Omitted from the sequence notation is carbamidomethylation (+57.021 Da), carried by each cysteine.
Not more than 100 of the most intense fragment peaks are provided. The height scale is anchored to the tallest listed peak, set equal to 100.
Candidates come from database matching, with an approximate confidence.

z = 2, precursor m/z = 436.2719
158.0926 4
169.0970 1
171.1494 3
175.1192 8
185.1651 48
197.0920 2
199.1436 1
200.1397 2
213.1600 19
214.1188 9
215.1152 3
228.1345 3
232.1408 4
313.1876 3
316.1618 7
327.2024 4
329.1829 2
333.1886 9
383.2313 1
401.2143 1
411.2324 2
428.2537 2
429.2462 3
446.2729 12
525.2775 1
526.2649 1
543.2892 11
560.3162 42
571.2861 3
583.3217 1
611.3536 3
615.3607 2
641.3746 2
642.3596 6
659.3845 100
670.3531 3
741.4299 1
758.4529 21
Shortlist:
1. IVVNLTGR: 0.99
Chemical formula: C38H70N12O11
Error: +0.6 ppm
Intensity explained: 94%
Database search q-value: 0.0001
Protein's organism: Homo sapiens
Stretches of unproven order: none
Assigned peaks:
158.0926  y1-17
171.1494  internal-VV-28
175.1192  y1
185.1651  a2
199.1436  internal-VV
200.1397  internal-NL-28
213.1600  b2
214.1188  internal-VN
215.1152  y2-17
228.1345  internal-NL
232.1408  y2
313.1876  internal-VVN
316.1618  y3-17
327.2024  internal-VNL
329.1829  internal-NLT
333.1886  y3
428.2537  internal-VNLT
429.2462  y4-17
446.2729  y4
543.2892  y5-17
560.3162  y5
641.3746  y6-18
642.3596  y6-17
659.3845  y6
741.4299  y7-17
758.4529  y7

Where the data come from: Species sampled: Homo sapiens. Sample conditions: strain: HEK293T; material: cells; genotype: 3x-FLAG-viperin overexpression; treatment: anti-FLAG pull-down; extract: anti-FLAG immunoprecipitation. For digestion, trypsin was used. Setup: Orbitrap Fusion, HCD.